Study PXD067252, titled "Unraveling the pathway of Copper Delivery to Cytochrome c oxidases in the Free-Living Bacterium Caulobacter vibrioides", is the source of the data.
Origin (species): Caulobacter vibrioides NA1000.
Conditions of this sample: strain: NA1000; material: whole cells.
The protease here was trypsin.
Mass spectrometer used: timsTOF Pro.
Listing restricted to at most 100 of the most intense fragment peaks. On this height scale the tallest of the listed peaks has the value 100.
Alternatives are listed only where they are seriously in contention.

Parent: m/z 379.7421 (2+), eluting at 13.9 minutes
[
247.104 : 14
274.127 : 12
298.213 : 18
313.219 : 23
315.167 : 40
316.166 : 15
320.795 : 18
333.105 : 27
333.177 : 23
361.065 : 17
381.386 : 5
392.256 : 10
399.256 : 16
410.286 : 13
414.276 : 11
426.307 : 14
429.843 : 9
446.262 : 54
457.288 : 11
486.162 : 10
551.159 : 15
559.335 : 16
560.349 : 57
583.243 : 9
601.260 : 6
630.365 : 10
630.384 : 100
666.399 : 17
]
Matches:
1. KAILEGK [0.98]
Monoisotopic mass: 757.4698 Da | Precursor mass error: -0.2 ppm | Intensity explained: 46% | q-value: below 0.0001 | Protein's organism: Caulobacter vibrioides | Measured neutral mass: 757.470 Da
Explained peaks: [(298.213, "AIL internal"), (313.219, "b3"), (315.167, "y3-H2O"), (333.177, "y3"), (426.307, "b4"), (446.262, "y4"), (630.384, "y6")]